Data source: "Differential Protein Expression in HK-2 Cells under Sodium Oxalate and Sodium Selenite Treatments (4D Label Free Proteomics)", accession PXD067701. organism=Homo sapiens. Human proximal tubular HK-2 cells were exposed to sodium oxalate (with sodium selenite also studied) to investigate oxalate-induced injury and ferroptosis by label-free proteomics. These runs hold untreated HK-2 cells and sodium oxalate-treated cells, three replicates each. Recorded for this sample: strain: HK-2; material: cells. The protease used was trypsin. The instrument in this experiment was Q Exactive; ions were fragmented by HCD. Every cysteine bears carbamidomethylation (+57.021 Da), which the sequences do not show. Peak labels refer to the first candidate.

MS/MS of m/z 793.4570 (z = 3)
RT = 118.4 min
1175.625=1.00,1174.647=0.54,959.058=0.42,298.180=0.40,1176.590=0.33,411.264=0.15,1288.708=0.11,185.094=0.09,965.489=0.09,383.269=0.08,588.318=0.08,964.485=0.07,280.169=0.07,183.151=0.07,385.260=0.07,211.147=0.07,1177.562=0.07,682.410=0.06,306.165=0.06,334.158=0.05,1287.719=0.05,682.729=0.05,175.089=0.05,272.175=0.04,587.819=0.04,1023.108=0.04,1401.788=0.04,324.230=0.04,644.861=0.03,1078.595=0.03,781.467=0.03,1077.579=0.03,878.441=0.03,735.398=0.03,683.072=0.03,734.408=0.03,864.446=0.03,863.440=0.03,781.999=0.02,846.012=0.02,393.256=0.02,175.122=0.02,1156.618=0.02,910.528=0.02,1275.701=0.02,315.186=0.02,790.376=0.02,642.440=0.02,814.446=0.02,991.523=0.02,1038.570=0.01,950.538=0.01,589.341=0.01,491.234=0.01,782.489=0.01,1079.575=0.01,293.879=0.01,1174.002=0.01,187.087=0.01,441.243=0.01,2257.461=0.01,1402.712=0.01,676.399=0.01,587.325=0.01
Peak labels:
- y(1) +R, 175.122
- y(6), 642.440
- y(15)^2, 846.012
- y(16)^2 +E, 910.528
- y(17)^2 +P, 959.058
- y(18)^2 +K, 1023.108
- y(18)^3, 682.410
- b(2) +FW, 334.158
- y(17)-17^2, 950.538
- a(2), 306.165
Call: FWKPEEPIEVIRPDIAALVR
Estimated confidence: 90%
Modified residues: none; Elemental formula: C112H176N28O29; Theoretical neutral mass: 2377.3158 Da; Precursor mass error: +14.0 ppm; Bonds covered: 6 of 19; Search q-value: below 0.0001; Protein: Probable glutathione peroxidase 8 (GPX8, Q8TED1); Protein positions: 180-199; Taxon: Homo sapiens; Order not fixed by the main ion series: F1-W2, E6-D14, I15-V19